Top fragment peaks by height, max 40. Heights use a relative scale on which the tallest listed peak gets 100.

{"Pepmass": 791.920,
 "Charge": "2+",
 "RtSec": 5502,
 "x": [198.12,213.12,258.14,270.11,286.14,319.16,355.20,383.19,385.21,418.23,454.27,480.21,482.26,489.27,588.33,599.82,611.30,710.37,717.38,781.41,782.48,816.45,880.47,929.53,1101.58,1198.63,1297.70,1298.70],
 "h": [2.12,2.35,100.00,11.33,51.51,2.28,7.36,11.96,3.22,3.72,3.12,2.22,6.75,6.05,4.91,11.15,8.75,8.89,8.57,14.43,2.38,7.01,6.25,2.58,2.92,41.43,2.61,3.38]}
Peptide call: (cam)-DIVPGDIVEVAVGDK
P(correct): 65%
Close rivals: D(cam)IVPGDIVEVAVGDK (prob. 10%)
Localization is not certain.
Annotation for the first candidate:
* 258.14 = a2
* 270.11 = int PGD
* 286.14 = b2
* 319.16 = y3
* 383.19 = int PGDI
* 385.21 = b3
* 418.23 = y4
* 454.27 = a4
* 482.26 = b4
* 489.27 = y5
* 588.33 = y6
* 599.82 = y12^2
* 611.30 = int PGDIVE
* 717.38 = y7
* 816.45 = y8
* 929.53 = y9
* 1101.58 = y11
* 1198.63 = y12
* 1297.70 = y13
* 1298.70 = y13 13C

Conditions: The sample originates from Mus musculus. Experimental condition: material: soleus muscle fiber sarcoplasm, laser-microdissected; extract: tryptic digest. Cleaved with trypsin. Instrument of acquisition: Q Exactive.